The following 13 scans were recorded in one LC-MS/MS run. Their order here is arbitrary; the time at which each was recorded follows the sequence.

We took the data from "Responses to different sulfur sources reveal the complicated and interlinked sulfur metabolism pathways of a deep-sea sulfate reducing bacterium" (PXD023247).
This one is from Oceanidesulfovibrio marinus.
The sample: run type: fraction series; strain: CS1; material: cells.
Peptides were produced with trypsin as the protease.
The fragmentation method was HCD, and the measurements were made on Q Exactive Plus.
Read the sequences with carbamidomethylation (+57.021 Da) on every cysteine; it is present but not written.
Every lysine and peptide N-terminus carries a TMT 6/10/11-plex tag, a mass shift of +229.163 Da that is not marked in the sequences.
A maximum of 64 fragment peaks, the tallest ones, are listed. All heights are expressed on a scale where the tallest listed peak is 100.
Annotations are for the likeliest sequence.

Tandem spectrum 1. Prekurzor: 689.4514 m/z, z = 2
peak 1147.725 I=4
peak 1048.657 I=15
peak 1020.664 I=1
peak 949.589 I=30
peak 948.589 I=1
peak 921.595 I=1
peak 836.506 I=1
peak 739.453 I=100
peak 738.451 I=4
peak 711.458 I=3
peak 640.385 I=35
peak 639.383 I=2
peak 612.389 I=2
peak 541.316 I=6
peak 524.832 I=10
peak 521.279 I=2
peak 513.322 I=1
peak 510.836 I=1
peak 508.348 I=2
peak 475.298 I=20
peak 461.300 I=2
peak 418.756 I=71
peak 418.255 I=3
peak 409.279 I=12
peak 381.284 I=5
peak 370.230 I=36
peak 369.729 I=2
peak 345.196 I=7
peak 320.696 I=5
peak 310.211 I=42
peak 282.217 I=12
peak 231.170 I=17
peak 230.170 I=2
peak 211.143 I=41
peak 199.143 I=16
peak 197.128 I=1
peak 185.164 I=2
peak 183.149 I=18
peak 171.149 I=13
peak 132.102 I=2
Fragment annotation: 132.102 -> y1, 230.170 -> tag ion, 231.170 -> y2, 310.211 -> internal VPL, 345.196 -> b1, 409.279 -> internal VVPL, 508.348 -> internal PLVVV, 513.322 -> a3, 541.316 -> b3, 612.389 -> a4, 640.385 -> b4, 711.458 -> a5, 739.453 -> b5, 836.506 -> b6, 921.595 -> a7, 949.589 -> b7, 1020.664 -> a8, 1048.657 -> b8, 1147.725 -> b9
Match: DPVVVPLVVVI - 0.99
tR = 57.8 min

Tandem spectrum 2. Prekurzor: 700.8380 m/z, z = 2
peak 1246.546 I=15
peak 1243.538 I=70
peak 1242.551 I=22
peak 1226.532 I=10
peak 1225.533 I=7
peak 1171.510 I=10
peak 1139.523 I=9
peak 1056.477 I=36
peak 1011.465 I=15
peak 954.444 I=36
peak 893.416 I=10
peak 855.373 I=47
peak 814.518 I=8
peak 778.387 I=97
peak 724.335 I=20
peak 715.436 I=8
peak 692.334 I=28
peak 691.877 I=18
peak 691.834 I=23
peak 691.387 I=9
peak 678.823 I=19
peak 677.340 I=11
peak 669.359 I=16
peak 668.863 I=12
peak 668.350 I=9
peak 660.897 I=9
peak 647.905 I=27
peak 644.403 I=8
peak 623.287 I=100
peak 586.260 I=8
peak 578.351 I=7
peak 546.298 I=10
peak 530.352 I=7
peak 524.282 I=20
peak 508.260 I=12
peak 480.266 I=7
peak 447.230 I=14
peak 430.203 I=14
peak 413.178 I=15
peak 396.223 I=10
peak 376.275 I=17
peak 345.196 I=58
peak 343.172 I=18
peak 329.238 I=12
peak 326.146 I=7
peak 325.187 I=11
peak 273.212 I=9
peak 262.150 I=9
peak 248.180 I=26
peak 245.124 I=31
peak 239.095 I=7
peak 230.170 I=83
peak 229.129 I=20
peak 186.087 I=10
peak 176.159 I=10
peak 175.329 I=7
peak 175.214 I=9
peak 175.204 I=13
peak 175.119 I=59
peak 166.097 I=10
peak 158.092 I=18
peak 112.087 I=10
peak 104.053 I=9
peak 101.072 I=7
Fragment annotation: 101.072 -> immonium Q, 104.053 -> immonium M, 112.087 -> immonium R-NH3, 158.092 -> y1-NH3, 175.119 -> y1, 186.087 -> internal GQ, 230.170 -> tag ion, 245.124 -> y2-NH3, 262.150 -> y2, 345.196 -> b1, 430.203 -> y4-NH3, 447.230 -> y4, 480.266 -> a2, 508.260 -> b2, 546.298 -> y5, 623.287 -> b3, 677.340 -> y6, 691.834 -> precursor-H2O^2, 692.334 -> precursor-H2O^2 M+1, 724.335 -> b4, 778.387 -> y7, 855.373 -> b5, 893.416 -> y8, 954.444 -> b6, 1011.465 -> b7, 1056.477 -> y9, 1139.523 -> b8
Match: DYDTMVGQSR - 0.99
tR = 19.4 min

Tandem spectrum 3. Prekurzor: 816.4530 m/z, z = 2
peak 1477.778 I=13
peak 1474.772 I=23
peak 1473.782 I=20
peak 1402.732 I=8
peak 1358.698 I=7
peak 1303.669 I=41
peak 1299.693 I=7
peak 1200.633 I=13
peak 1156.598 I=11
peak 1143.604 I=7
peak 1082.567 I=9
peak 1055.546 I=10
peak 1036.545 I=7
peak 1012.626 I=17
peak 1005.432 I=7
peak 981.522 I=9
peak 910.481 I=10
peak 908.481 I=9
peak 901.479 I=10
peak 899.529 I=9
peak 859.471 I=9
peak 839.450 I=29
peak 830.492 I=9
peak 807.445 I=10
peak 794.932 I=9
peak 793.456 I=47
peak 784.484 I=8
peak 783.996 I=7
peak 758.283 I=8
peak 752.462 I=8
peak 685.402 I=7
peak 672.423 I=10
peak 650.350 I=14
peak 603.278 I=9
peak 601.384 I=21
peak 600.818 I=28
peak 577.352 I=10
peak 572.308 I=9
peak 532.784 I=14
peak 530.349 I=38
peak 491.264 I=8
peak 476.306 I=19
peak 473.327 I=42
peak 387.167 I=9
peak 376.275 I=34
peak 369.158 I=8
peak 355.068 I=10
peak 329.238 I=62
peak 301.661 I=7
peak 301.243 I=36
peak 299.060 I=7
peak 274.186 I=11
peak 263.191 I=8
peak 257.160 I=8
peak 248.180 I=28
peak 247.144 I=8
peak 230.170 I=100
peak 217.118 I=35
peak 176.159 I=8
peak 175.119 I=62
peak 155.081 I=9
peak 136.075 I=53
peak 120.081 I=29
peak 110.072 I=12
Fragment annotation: 120.081 -> immonium F, 136.075 -> immonium Y, 175.119 -> y1, 230.170 -> tag ion, 257.160 -> y2-NH3, 274.186 -> y2, 301.243 -> a1, 329.238 -> b1, 476.306 -> b2, 577.352 -> b3, 793.456 -> y7, 807.445 -> precursor-H2O^2, 839.450 -> b5, 908.481 -> y8, 910.481 -> b6, 981.522 -> b7, 1055.546 -> y9, 1082.567 -> b8, 1156.598 -> y10, 1303.669 -> y11
Match: VFTFDAATYLVR - 0.99
Probable co-eluting peptide: TGPSLTDLEGVFVAGTAAGPK (3+, m/z 816.13): 376.275 -> y1, 473.327 -> y2, 530.349 -> y3, 601.384 -> y4, 672.423 -> y5, 685.402 -> b5, 830.492 -> y7, 901.479 -> b7, 1143.604 -> b9, 1200.633 -> b10, 1299.693 -> b11
tR = 54.8 min

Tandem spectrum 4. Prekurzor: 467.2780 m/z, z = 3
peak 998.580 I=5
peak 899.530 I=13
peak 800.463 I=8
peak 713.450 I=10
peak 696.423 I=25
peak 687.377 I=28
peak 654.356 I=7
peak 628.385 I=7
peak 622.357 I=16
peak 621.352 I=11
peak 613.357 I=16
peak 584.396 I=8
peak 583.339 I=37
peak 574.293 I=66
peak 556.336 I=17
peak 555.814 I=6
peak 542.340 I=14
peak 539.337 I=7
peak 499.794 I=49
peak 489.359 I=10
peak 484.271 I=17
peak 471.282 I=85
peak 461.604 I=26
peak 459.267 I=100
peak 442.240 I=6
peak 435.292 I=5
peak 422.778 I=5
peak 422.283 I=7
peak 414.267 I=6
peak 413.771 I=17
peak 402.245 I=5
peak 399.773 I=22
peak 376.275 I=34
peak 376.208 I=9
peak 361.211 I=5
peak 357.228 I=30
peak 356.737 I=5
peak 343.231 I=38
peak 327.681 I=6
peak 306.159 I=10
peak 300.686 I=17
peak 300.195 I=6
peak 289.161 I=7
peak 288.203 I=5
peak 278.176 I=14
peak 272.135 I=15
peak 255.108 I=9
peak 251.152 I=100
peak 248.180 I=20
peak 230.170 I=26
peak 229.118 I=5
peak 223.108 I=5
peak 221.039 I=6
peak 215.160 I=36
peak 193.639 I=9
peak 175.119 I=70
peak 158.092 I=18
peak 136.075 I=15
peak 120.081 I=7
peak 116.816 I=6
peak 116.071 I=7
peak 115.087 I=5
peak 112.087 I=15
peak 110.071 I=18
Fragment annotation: 112.087 -> immonium R-NH3, 158.092 -> y1-NH3, 175.119 -> y1, 193.639 -> b1^2, 229.118 -> internal ID, 230.170 -> tag ion, 251.152 -> b2^2, 272.135 -> y2-NH3, 289.161 -> y2, 300.686 -> b3^2, 357.228 -> b4^2, 402.245 -> y3, 413.771 -> b5^2, 442.240 -> y4-NH3, 459.267 -> y4, 461.604 -> precursor-NH3^3, 471.282 -> b6^2, 484.271 -> b2-NH3, 499.794 -> b7^2, 556.336 -> b8^2, 574.293 -> y5, 583.339 -> b3-NH3, 613.357 -> b9^2, 687.377 -> y6, 696.423 -> b4-NH3, 713.450 -> b4, 800.463 -> y7, 899.530 -> y8, 998.580 -> b7
Match: RDVLIDGLNR - 0.99
tR = 27.5 min

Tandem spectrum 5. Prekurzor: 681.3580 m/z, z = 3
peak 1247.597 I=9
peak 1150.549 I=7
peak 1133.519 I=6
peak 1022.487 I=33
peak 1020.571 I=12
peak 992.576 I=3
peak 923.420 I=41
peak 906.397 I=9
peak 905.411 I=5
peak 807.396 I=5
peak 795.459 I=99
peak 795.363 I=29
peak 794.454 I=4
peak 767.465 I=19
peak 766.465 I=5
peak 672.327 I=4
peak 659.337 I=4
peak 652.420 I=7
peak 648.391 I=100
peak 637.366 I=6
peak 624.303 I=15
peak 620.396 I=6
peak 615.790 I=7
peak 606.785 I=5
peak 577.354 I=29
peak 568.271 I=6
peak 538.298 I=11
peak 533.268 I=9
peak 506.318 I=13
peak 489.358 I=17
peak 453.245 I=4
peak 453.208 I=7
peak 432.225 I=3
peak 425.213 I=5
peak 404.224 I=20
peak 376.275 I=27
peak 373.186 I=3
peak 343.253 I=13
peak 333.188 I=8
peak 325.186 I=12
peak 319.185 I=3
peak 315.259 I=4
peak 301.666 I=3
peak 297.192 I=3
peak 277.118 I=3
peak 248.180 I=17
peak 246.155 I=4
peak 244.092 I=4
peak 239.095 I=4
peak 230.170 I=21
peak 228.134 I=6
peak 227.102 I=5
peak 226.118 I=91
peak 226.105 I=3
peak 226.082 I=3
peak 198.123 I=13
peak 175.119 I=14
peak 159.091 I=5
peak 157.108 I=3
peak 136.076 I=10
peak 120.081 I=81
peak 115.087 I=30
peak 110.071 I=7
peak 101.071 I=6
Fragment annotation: 101.071 -> immonium Q, 120.081 -> immonium F, 136.076 -> immonium Y, 157.108 -> y1-H2O, 175.119 -> y1, 198.123 -> internal PQ-CO, 226.118 -> internal PQ, 228.134 -> internal QV, 230.170 -> tag ion, 244.092 -> internal QD, 246.155 -> y2, 277.118 -> internal FE, 315.259 -> a1, 325.186 -> internal PQV, 333.188 -> y3, 343.253 -> b1, 373.186 -> internal FPQ, 404.224 -> y4, 453.208 -> y8-H2O^2, 453.245 -> internal PQVQ, 506.318 -> b2, 533.268 -> y5, 568.271 -> internal PQVQD, 577.354 -> b3, 615.790 -> y11-NH3^2, 620.396 -> a4, 624.303 -> y11^2, 648.391 -> b4, 767.465 -> a5, 795.363 -> y7, 795.459 -> b5, 905.411 -> y8-H2O, 906.397 -> y8-NH3, 923.420 -> y8, 992.576 -> a7, 1020.571 -> b7, 1022.487 -> y9, 1133.519 -> y10-NH3, 1150.549 -> y10, 1247.597 -> y11
Match: LYAAFPQVQDFEASAR - 0.99
tR = 50.0 min

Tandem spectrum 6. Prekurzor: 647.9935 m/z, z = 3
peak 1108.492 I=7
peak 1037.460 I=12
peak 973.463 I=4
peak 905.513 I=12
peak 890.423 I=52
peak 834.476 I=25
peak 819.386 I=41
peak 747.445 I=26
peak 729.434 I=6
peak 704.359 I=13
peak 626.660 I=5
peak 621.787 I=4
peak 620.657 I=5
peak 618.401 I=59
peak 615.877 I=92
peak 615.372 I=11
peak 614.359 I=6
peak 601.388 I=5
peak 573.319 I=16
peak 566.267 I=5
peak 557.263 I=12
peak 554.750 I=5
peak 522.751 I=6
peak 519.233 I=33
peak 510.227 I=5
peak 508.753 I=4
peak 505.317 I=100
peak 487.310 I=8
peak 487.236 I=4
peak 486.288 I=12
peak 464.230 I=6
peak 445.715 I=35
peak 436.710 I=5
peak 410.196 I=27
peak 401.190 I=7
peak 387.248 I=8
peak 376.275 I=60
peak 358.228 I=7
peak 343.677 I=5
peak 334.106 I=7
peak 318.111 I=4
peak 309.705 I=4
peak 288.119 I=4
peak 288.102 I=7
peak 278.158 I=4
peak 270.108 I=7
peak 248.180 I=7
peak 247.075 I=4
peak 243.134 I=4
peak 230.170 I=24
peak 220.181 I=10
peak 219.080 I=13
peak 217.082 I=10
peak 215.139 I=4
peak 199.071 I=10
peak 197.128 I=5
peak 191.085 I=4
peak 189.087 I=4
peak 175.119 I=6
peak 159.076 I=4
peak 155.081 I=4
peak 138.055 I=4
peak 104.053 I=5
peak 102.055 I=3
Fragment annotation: 102.055 -> immonium E, 104.053 -> immonium M, 159.076 -> internal AS, 189.087 -> internal SE-CO, 191.085 -> internal SM-CO, 199.071 -> internal SE-H2O, 215.139 -> internal EI-CO, 217.082 -> internal SE, 219.080 -> internal SM, 230.170 -> tag ion, 243.134 -> internal EI, 247.075 -> internal MD, 270.108 -> internal ASE-H2O, 288.119 -> internal ASE, 309.705 -> y3^2, 318.111 -> internal MDA, 334.106 -> internal SMD, 358.228 -> b1, 376.275 -> y1, 486.288 -> b2, 487.310 -> y2-H2O, 505.317 -> y2, 573.319 -> b3, 618.401 -> y3, 626.660 -> precursor-CH4SO^3, 704.359 -> b4, 729.434 -> y4-H2O, 747.445 -> y4, 819.386 -> b5, 834.476 -> y5, 890.423 -> b6, 905.513 -> y6, 973.463 -> b7-CH4SO, 1037.460 -> b7, 1108.492 -> b8
Match: QQSMDAM(+15.99)ASEIEK - 0.99
tR = 23.6 min

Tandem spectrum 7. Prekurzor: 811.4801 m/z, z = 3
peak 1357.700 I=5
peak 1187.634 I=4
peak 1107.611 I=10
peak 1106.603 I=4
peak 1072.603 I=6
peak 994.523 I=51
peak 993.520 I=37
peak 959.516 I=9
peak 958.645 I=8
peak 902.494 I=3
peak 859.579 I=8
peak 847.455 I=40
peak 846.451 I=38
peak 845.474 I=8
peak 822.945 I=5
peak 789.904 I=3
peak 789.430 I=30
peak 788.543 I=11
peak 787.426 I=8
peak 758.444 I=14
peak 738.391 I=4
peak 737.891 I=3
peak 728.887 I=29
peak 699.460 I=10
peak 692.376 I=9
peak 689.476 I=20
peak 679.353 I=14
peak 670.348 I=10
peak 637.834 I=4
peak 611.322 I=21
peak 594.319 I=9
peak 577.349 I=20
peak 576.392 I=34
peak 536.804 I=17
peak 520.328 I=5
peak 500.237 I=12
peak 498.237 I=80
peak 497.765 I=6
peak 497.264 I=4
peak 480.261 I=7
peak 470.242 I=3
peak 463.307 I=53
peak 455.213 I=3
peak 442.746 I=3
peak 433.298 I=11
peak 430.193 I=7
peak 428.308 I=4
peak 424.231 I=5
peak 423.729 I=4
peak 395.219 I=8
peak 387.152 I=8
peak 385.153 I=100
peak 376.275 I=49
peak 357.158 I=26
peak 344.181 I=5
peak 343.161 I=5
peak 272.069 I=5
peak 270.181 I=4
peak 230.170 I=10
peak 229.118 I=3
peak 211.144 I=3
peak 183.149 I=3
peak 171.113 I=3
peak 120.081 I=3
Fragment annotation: 230.170 -> tag ion, 270.181 -> internal VVA, 343.161 -> internal GGID, 376.275 -> y1, 428.308 -> b2, 463.307 -> y2, 576.392 -> y3, 689.476 -> y4, 758.444 -> b5, 788.543 -> y5, 845.474 -> b6, 859.579 -> y6, 902.494 -> b7, 958.645 -> y7, 959.516 -> b8, 1072.603 -> b9, 1187.634 -> b10, 1357.700 -> b12-H2O
Match: VVCGLSGGIDSTVVAVLLSK - 0.99
tR = 57.3 min

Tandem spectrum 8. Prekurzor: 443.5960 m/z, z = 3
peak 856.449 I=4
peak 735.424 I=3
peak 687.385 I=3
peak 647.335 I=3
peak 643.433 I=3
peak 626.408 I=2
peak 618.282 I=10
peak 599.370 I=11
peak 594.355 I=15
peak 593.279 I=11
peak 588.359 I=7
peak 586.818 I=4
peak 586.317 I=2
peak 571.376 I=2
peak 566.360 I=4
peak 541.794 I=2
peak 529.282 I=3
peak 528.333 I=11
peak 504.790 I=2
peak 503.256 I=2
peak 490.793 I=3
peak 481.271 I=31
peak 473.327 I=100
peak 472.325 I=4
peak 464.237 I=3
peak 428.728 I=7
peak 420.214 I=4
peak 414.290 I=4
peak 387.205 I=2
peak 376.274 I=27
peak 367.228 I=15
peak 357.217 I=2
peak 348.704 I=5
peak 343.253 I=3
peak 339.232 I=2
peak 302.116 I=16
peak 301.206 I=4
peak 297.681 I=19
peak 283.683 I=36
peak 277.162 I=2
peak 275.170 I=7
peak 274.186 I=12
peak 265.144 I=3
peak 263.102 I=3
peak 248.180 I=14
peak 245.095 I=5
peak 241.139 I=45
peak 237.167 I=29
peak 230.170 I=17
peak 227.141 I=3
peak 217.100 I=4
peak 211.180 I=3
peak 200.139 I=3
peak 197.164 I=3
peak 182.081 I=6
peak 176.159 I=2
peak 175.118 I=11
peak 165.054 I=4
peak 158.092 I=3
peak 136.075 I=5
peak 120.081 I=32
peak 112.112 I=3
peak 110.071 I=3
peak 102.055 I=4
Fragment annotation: 110.071 -> immonium H, 120.081 -> immonium F, 230.170 -> tag ion, 237.167 -> y2^2, 241.139 -> b2^2, 263.102 -> internal FD, 297.681 -> b3^2, 339.232 -> a1, 367.228 -> b1, 376.274 -> y1, 420.214 -> b5-NH3^2, 428.728 -> b5^2, 473.327 -> y2, 481.271 -> b2, 566.360 -> a3, 588.359 -> y3, 594.355 -> b3, 735.424 -> y4, 856.449 -> b5
Match: HNLFDPK - 0.99
Probable co-eluting peptide: ALNAIDNDVR (3+, m/z 443.92): 175.118 -> y1, 274.186 -> y2, 414.290 -> b2, 503.256 -> y4, 528.333 -> b3, 599.370 -> b4, 618.282 -> y5
tR = 26.7 min

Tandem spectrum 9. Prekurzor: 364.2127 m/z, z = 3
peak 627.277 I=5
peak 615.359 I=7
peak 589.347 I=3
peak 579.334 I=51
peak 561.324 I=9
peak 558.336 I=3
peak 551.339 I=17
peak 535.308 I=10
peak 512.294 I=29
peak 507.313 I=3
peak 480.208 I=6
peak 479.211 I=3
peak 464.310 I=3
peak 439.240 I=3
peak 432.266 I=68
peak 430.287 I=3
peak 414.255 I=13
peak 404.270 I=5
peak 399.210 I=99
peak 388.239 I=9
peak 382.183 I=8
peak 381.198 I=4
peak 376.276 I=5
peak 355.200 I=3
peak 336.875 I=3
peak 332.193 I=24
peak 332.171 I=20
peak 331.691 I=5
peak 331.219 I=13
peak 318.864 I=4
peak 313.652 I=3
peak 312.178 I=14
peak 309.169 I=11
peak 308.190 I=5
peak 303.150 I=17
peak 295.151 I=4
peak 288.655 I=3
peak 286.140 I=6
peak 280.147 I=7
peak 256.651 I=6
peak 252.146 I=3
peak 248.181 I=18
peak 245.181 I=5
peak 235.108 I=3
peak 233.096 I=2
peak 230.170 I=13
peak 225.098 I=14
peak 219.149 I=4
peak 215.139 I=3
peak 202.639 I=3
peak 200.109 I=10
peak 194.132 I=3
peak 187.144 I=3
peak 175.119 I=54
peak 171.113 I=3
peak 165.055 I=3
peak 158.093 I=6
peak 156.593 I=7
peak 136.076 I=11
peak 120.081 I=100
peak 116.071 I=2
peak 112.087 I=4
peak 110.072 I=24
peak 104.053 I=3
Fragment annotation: 110.072 -> immonium H, 112.087 -> immonium R-NH3, 120.081 -> immonium F, 156.593 -> y2^2, 158.093 -> y1-NH3, 175.119 -> y1, 200.109 -> y3^2, 225.098 -> internal SH, 230.170 -> tag ion, 256.651 -> y4^2, 295.151 -> y2-NH3, 312.178 -> y2, 331.219 -> b1, 381.198 -> y3-H2O, 382.183 -> y3-NH3, 399.210 -> y3, 404.270 -> a2, 414.255 -> b2-H2O, 432.266 -> b2, 512.294 -> y4, 551.339 -> a3, 561.324 -> b3-H2O, 579.334 -> b3
Match: TTFISHR - 0.99
tR = 15.5 min

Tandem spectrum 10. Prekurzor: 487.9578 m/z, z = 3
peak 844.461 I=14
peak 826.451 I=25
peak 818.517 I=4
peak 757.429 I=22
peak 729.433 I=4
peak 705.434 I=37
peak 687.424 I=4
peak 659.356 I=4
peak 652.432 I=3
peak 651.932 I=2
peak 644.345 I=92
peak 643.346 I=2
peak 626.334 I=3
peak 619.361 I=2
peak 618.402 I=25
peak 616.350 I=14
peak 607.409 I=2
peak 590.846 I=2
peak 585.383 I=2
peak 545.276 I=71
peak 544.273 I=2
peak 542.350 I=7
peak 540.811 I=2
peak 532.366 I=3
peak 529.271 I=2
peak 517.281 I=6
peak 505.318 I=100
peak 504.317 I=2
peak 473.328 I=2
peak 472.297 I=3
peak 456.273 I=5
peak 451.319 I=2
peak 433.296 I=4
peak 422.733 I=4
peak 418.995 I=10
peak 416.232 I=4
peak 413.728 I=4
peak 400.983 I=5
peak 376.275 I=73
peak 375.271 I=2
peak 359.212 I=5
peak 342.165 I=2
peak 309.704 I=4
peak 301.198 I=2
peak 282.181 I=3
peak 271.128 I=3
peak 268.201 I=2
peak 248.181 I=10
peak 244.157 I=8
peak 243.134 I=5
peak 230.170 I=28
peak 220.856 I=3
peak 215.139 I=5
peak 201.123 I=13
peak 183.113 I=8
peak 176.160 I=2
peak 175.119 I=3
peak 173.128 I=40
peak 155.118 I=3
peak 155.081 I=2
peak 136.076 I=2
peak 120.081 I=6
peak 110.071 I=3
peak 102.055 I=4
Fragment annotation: 102.055 -> immonium E, 173.128 -> internal LS-CO, 183.113 -> internal LS-H2O, 201.123 -> internal LS, 215.139 -> internal LE-CO, 230.170 -> tag ion, 243.134 -> internal LE, 244.157 -> y2-H2O^2, 309.704 -> y3^2, 359.212 -> b1, 376.275 -> y1, 416.232 -> b2, 505.318 -> y2, 517.281 -> a3, 545.276 -> b3, 616.350 -> a4, 618.402 -> y3, 626.334 -> b4-H2O, 644.345 -> b4, 687.424 -> y4-H2O, 705.434 -> y4, 729.433 -> a5, 757.429 -> b5, 818.517 -> y5, 826.451 -> b6-H2O, 844.461 -> b6
Match: EGEVLSLEK - 0.99
tR = 34.6 min

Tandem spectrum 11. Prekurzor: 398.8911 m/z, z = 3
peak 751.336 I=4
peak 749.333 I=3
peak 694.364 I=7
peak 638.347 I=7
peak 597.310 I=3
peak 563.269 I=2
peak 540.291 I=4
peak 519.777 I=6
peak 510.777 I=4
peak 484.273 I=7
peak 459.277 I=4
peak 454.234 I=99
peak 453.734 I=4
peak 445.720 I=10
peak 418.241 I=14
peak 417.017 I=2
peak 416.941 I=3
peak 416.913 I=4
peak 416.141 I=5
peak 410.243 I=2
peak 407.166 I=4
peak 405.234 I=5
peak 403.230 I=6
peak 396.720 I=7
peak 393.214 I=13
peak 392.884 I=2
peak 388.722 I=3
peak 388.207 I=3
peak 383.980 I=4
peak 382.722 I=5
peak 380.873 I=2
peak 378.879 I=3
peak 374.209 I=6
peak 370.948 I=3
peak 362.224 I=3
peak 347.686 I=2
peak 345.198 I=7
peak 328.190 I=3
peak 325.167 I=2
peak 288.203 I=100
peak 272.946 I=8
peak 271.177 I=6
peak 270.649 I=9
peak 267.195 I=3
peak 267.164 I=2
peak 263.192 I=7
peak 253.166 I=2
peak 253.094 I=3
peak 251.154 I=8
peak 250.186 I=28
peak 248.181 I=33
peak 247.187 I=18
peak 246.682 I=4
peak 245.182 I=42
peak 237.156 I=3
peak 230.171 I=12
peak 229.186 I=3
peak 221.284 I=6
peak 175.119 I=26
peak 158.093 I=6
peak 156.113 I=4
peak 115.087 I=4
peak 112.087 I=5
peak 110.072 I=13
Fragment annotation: 110.072 -> immonium H, 112.087 -> immonium R-NH3, 158.093 -> y1-NH3, 175.119 -> y1, 230.171 -> tag ion, 251.154 -> b2^2, 253.094 -> internal HD, 270.649 -> y4^2, 271.177 -> y2-NH3, 288.203 -> y2, 328.190 -> b4^2, 345.198 -> b1, 347.686 -> y6^2, 388.207 -> b5-NH3^2, 392.884 -> precursor-H2O^3, 393.214 -> precursor-NH3^3, 396.720 -> b5^2, 403.230 -> y3, 407.166 -> internal PGHD, 445.720 -> b6-NH3^2, 454.234 -> b6^2, 484.273 -> b2-NH3, 510.777 -> b7^2, 540.291 -> y4, 597.310 -> y5, 638.347 -> b4-NH3, 694.364 -> y6
Match: DRPGHDLR - 0.99
tR = 5.2 min

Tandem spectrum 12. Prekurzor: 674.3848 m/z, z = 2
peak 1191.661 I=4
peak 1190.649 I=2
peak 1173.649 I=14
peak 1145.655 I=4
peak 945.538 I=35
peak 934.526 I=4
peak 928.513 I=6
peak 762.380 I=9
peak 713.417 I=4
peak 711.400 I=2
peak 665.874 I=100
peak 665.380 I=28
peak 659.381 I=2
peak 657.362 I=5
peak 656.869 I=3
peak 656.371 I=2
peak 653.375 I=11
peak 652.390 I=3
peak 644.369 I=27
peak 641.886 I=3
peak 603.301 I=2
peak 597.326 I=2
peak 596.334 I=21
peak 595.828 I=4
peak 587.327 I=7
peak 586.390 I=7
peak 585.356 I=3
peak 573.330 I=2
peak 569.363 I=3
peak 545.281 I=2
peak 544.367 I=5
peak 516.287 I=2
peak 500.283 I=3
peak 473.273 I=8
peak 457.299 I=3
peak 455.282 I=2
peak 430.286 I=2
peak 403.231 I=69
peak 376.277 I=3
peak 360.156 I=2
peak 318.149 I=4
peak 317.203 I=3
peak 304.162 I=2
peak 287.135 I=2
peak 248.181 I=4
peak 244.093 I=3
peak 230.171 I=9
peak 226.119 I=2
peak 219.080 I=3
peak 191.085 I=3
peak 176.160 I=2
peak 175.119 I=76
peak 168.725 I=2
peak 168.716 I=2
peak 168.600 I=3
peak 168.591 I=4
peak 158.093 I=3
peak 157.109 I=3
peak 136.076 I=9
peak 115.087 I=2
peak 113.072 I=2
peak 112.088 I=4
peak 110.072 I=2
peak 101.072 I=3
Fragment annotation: 112.088 -> immonium R-NH3, 157.109 -> y1-H2O, 158.093 -> y1-NH3, 175.119 -> y1, 230.171 -> tag ion, 287.135 -> y2-NH3, 304.162 -> y2, 317.203 -> b1, 360.156 -> internal PFD, 403.231 -> y3, 430.286 -> b2, 473.273 -> b6^2, 516.287 -> y8^2, 569.363 -> b3-NH3, 586.390 -> b3, 587.327 -> b8^2, 665.380 -> precursor-H2O^2, 665.874 -> precursor-NH3^2, 762.380 -> y6, 928.513 -> b6-NH3, 945.538 -> b6, 1145.655 -> a8, 1173.649 -> b8
Match: SLRPFDVER - 0.99
Probable co-eluting peptide: GAVQQYQDIMNNQQR (3+, m/z 674.67): 457.299 -> b3, 545.281 -> y4, 585.356 -> b4, 713.417 -> b5
tR = 26.3 min

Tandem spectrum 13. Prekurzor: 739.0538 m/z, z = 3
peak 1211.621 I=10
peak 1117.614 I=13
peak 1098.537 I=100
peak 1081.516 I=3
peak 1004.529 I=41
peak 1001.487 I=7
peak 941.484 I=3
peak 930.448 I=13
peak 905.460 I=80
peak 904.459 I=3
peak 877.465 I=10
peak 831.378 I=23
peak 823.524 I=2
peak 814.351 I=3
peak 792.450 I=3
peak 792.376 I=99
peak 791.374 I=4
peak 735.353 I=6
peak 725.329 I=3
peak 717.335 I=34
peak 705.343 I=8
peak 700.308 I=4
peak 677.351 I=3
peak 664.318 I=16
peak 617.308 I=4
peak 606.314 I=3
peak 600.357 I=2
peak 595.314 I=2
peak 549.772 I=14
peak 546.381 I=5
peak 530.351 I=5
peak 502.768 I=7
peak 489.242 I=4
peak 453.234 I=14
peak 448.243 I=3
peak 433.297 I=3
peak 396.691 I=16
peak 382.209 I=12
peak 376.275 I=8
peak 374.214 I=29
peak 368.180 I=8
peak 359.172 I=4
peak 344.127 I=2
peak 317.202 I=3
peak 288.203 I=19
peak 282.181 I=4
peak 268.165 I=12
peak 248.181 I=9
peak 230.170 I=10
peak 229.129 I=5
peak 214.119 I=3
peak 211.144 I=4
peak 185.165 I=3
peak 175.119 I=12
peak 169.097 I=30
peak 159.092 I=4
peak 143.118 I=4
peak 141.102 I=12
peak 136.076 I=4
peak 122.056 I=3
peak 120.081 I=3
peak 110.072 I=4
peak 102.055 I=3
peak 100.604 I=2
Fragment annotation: 141.102 -> internal PA-CO, 169.097 -> internal PA, 175.119 -> y1, 211.144 -> internal LP, 214.119 -> internal VN, 230.170 -> tag ion, 268.165 -> internal PAV, 282.181 -> internal LPA, 317.202 -> b1, 344.127 -> internal PMD, 359.172 -> y6^2, 374.214 -> y3, 382.209 -> internal PAVN, 448.243 -> b2, 489.242 -> y4, 549.772 -> y10^2, 606.314 -> y11^2, 664.318 -> b4, 700.308 -> y6-NH3, 717.335 -> y6, 735.353 -> b5, 792.376 -> b6, 814.351 -> y7-NH3, 831.378 -> y7, 877.465 -> a7, 905.460 -> b7, 930.448 -> y8, 1001.487 -> y9, 1004.529 -> b8, 1081.516 -> y10-NH3, 1098.537 -> y10, 1117.614 -> b9, 1211.621 -> y11
Match: SMTDAGIVLPAVNPMDAQR - 0.99
tR = 48.4 min